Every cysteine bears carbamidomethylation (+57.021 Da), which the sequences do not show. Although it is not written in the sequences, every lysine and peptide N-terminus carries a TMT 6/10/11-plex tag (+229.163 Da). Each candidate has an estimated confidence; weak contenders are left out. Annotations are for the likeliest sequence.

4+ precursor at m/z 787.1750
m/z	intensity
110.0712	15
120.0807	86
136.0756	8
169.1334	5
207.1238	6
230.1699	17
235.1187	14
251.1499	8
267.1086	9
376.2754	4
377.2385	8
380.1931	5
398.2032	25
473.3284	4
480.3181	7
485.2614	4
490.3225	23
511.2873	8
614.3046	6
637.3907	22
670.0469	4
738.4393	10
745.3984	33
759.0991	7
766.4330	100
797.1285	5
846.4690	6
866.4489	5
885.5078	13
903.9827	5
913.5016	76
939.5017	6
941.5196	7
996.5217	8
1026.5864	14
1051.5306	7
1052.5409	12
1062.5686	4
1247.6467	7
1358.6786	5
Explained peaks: 398.2032 = y3 +HEL, 511.2873 = y4 +L, 745.3984 = y6 +PH, 941.5196 = y8 +PV, 846.4690 = y12++, 903.9827 = y13++ +D, 939.5017 = y14++ +A, 996.5217 = y15++ +N, 377.2385 = b1 +F, 490.3225 = b2 +I, 637.3907 = b3 +F, 766.4330 = b4 +E, 913.5016 = b5 +F, 1026.5864 = b6 +I, 380.1931 = y3-H2O, 738.4393 = a4, 885.5078 = a5, 207.1238 = internal PH-CO, 235.1187 = internal PH, 251.1499 = internal HL, 267.1086 = internal HE, 485.2614 = internal PHLH, 614.3046 = internal PHLHE, 110.0712 = imm(H), 120.0807 = imm(F), 136.0756 = imm(Y), 230.1699 = cleaved tag
What it could be: {"FIFEFIQNADTYKEPVPHLHEL": "confident"}
Modifications: only the fixed ones | Elemental formula: C144[13C]8H223N31[15N]2O39 | Matched intensity: 87% | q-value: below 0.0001 | Source protein: N-fatty-acyl-amino acid synthase/hydrolase PM20D1 (Pm20d1, Q8C165) | Residues: 482-503 | Organism: Mus musculus | Order not shown by the fragments: T11-E14, P15-V16, P17-H18, H20-L22

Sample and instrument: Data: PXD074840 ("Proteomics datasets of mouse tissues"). The sample is from Mus musculus. For digestion, trypsin was used. For these measurements the instrument was Orbitrap Exploris 240 and fragmentation was done by HCD.